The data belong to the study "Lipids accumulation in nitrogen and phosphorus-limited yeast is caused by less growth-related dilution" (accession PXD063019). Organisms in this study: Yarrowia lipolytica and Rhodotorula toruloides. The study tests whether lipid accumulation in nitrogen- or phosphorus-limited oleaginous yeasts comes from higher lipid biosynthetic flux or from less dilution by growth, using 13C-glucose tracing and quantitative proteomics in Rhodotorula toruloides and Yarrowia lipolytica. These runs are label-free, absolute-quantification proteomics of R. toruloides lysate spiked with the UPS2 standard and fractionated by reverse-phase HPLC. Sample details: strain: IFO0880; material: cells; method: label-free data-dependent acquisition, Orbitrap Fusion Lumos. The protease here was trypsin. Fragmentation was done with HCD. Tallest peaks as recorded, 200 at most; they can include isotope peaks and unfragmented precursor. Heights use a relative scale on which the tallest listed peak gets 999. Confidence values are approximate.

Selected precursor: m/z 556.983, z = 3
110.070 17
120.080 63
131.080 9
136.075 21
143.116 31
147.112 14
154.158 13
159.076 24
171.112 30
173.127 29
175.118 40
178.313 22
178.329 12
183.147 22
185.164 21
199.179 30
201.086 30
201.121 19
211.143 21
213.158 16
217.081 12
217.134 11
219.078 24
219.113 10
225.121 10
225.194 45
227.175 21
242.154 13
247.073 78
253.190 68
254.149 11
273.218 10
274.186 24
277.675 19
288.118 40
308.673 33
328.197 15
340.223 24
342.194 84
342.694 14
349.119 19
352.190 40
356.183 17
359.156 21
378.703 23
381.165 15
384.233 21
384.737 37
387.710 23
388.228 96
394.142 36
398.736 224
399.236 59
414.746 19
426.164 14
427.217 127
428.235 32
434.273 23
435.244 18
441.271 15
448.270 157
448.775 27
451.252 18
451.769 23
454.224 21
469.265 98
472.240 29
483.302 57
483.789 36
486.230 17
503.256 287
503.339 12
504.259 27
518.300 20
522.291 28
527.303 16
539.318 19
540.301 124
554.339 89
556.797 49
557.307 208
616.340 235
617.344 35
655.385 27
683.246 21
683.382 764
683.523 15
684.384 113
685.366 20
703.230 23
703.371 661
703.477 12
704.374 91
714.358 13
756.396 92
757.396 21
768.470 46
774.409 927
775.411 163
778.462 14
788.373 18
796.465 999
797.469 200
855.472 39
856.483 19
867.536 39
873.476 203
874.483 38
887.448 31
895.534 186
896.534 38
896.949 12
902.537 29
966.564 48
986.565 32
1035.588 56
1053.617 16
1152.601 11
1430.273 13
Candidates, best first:
- RQVVAELVASLDNVR - very high, 99%
Modified residues: none
Backbone bonds with an ion: 12 of 14
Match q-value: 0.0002
Precursor neutral mass: 1667.927 Da
Fragment annotation: 131.080 = AS-CO internal, 143.116 = VA-CO internal, 159.076 = AS internal, 171.112 = VA internal, 173.127 = SL-CO internal, 175.118 = y1, 185.164 = LV-CO internal, 201.086 = AE internal, 201.121 = SL internal, 213.158 = LV internal, 242.154 = b4^2, 274.186 = y2, 277.675 = b5^2, 308.673 = y5^2, 342.194 = b6^2, 342.694 = b6^2+i, 352.190 = y6^2, 378.703 = y7-H2O^2, 384.233 = b3, 387.710 = y7^2, 388.228 = y3, 398.736 = b7^2, 399.236 = b7^2+i, 428.235 = y8-H2O^2, 448.270 = b8^2, 448.775 = b8^2+i, 483.302 = b4, 483.789 = b9^2, 486.230 = y4-NH3, 503.256 = y4, 504.259 = y4+i, 518.300 = b10-H2O^2, 527.303 = b10^2, 554.339 = b5, 616.340 = y5, 617.344 = y5+i, 655.385 = a6, 683.382 = b6, 684.384 = b6+i, 685.366 = y6-H2O, 703.371 = y6, 704.374 = y6+i, 756.396 = y7-H2O, 757.396 = y7-H2O+i, 768.470 = a7, 774.409 = y7, 775.411 = y7+i, 796.465 = b7, 797.469 = b7+i, 855.472 = y8-H2O, 867.536 = a8, 873.476 = y8, 874.483 = y8+i, 895.534 = b8, 896.534 = b8+i, 966.564 = b9, 986.565 = y9, 1035.588 = b10-H2O